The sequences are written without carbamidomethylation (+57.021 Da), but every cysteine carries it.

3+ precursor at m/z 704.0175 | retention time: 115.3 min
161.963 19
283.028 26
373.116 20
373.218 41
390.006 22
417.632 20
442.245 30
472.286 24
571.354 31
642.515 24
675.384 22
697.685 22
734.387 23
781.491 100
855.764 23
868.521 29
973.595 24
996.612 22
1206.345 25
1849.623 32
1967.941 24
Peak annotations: y3 +PTR at 373.218, y4 +V at 472.286, y5 +V at 571.354, y7 +PL at 781.491, y8 +S at 868.521, b3-H2O at 373.116
Proposed peptides:
- ENM[+15.9949]IGMSFTNTSPLVVPTR (prob. 85%)
- anything else (prob. 15%)
PTMs: oxidation on M3; Calculated monoisotopic mass: 2109.0235 Da; Mass error: +3.4 ppm; Matched intensity: 41%; Cleavages seen: 5 of 18; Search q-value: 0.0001; Source protein: Uncharacterized oxidoreductase YjmC-like (LOC115587339, A0A671UD72); Residues: 133-151; Stretches of unproven order: E1-T11, P13-L14, P17-R19

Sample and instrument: The sample was prepared from Sparus aurata. Protease for the digest: trypsin. Instrument | Q Exactive.